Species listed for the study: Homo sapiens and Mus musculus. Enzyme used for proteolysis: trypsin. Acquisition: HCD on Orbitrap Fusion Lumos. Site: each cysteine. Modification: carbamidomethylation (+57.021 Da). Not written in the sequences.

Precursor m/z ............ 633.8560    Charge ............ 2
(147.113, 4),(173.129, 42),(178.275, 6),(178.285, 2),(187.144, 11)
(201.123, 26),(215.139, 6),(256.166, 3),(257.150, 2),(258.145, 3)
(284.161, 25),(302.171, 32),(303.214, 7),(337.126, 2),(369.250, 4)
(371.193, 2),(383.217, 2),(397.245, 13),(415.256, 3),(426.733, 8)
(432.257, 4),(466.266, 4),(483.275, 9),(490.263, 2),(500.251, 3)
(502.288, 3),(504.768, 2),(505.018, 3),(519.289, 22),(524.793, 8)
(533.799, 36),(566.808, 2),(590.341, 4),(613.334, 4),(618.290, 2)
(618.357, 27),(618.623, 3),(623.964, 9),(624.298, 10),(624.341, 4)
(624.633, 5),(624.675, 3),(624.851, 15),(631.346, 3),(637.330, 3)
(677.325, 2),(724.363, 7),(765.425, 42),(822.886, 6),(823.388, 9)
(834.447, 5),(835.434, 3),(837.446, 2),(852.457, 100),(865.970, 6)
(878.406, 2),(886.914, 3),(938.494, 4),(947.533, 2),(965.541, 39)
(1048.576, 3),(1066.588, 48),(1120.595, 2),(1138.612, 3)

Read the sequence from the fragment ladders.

The precursor at m/z 633.8560 with charge 2+ has a neutral mass of 1265.697 Da.

With water plus a proton (19.018) as the starting point, the y ladder from the C-terminus reads:
y1 147.113: +128.095 = K
y2 303.214: +156.101 = R
y3 432.257: +129.043 = E
y4 519.289: +87.032 = S
y5 618.357: +99.068 = V
y6 765.425: +147.068 = F
y7 852.457: +87.032 = S
y8 965.541: +113.084 = L/I
y9 1066.588: +101.047 = T
Last y ion to MH+: 200.12 = perhaps L/I + S, or T + V (order unknown)

b ladder as read from the N-terminus, with a proton (1.007) as the base:
b2 201.123: +200.116 = perhaps L/I + S, or T + V (order unknown)
b3 302.171: +101.048 = T
b4 415.256: +113.085 = L/I
b5 502.288: +87.032 = S
b(n) 1120.595: +618.307 = an unresolved gap
Difference between MH+ less water and the last b ion: 128.10 = K

Reading, N- to C-terminus: [200.116 Da]TLSFVSERK (unresolved stretches are given as masses). Any L could be I.

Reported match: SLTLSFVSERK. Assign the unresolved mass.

SL accounts for the 200.116 gap (calc. 200.116).
The peptide's calculated mass is 1265.698 Da.

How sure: firm
Annotation:
m/z 147.113: y1
m/z 173.129: a2
m/z 187.144: int LT-CO
m/z 201.123: b2
m/z 215.139: int LT
m/z 284.161: b3-H2O
m/z 302.171: b3
m/z 303.214: y2
m/z 383.217: y6++
m/z 397.245: b4-H2O
m/z 415.256: b4
m/z 426.733: y7++
m/z 432.257: y3
m/z 483.275: y8++
m/z 502.288: b5
m/z 519.289: y4
m/z 524.793: y9-H2O++
m/z 533.799: y9++
m/z 590.341: y10++
m/z 618.357: y5
m/z 624.851: precursor-H2O++
m/z 631.346: b6-H2O
m/z 765.425: y6
m/z 834.447: y7-H2O
m/z 835.434: y7-NH3
m/z 852.457: y7
m/z 947.533: y8-H2O
m/z 965.541: y8
m/z 1048.576: y9-H2O
m/z 1066.588: y9
m/z 1120.595: b10